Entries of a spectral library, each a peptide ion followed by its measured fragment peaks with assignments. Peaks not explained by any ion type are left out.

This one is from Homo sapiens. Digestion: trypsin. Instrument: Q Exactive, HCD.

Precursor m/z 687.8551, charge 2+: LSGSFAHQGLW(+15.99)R
157.109; 19 <y1-H2O>
171.114; 16 <GL internal>
173.129; 29 <a2>
175.120; 85 <y1>
201.124; 34 <b2>
240.135; 17 <b3-H2O>
327.170; 15 <b4-H2O>
377.194; 15 <y2>
406.713; 33 <y6 2+>
547.302; 52 <y4>
559.279; 23 <y9 2+>
587.793; 43 <y10 2+>
622.304; 18 <y11-H2O 2+>
631.310; 74 <y11 2+>
658.338; 26 <y5-NH3>
672.349; 16 <a7>
675.361; 58 <y5>
678.851; 62 <p-H2O 2+>
679.349; 100 <p-H2O 2+ isotope>
700.343; 18 <b7>
812.419; 95 <y6>
883.457; 71 <y7>
1030.528; 37 <y8>
1174.582; 35 <y10>
1261.614; 27 <y11>
Assignment confidence: 0.90

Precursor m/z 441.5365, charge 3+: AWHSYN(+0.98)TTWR
136.076; 30 <immonium Y>
158.094; 10 <y1-NH3>
159.092; 33 <immonium W>
175.120; 58 <y1>
225.099; 27 <HS internal>
230.130; 16 <a2>
324.146; 38 <WH internal>
344.173; 21 <y2-NH3>
361.199; 100 <y2>
395.183; 29 <b3>
411.179; 9 <WHS internal>
462.247; 90 <y3>
464.204; 10 <b4-H2O>
482.214; 13 <b4>
503.190; 25 <HSYN(+0.98) internal>
524.237; 11 <y8-H2O 2+>
563.295; 57 <y4>
617.281; 9 <y9-H2O 2+>
660.311; 9 <y5-H2O>
678.319; 18 <y5>
760.304; 15 <b6>
910.403; 11 <y7-H2O>
928.417; 16 <y7>
Assignment confidence: 0.99

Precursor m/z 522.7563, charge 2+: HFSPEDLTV
187.145; 12 <LT-CO internal>
201.124; 17 <y2-H2O>
215.140; 11 <LT internal>
219.135; 49 <y2>
227.103; 5 <PE internal>
229.119; 5 <DL internal>
235.114; 4 <b4 2+>
257.141; 23 <a2>
285.136; 59 <b2>
342.131; 23 <PED internal>
354.158; 8 <b3-H2O>
372.168; 29 <b3>
429.164; 14 <SPED internal>
455.214; 8 <b8-H2O 2+>
464.215; 8 <b8 2+>
598.264; 18 <b5>
655.334; 5 <y6-H2O>
695.279; 14 <b6-H2O>
713.291; 100 <b6>
798.381; 16 <a7>
808.365; 10 <b7-H2O>
826.375; 32 <b7>
909.414; 10 <b8-H2O>
Assignment confidence: 0.99